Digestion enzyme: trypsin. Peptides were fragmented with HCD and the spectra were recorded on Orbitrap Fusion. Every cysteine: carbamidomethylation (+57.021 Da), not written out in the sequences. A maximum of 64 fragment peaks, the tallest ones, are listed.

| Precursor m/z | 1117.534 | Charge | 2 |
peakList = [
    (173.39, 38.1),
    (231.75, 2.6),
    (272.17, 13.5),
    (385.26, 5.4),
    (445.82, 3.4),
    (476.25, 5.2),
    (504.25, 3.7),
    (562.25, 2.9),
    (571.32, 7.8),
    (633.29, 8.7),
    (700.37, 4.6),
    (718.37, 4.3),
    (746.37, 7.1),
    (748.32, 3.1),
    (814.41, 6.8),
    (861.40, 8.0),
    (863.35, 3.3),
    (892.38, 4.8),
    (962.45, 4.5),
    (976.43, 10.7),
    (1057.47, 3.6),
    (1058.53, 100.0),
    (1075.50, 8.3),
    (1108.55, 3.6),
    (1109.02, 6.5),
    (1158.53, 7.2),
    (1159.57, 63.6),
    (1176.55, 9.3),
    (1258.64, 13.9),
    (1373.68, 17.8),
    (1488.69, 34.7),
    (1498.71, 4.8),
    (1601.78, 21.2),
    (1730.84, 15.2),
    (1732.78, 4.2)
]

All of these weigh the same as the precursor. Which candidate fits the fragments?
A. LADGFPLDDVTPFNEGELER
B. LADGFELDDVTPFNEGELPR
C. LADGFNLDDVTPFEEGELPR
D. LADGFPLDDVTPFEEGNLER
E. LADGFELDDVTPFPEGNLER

The answer is B, LADGFELDDVTPFNEGELPR. b and y ions matched to peaks: 2 for A, 19 for B, 6 for C, 2 for D and 15 for E.

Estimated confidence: 0.99
Fragment assignments: 1058.53 (y9+), 1159.57 (y10+), 1488.69 (y13+), 1601.78 (y14+), 1373.68 (y12+), 1730.84 (y15+), 1258.64 (y11+), 272.17 (y2+), 976.43 (b9+), 1176.55 (b11+), 633.29 (b6+), 1075.50 (b10+), 861.40 (b8+), 571.32 (y5+), 1158.53 (b11-H2O+), 746.37 (b7+), 814.41 (y7+), 1109.02 (precursor-NH3++), 385.26 (y3+), 476.25 (a5+), 700.37 (y6+), 504.25 (b5+), 1057.47 (b10-H2O+)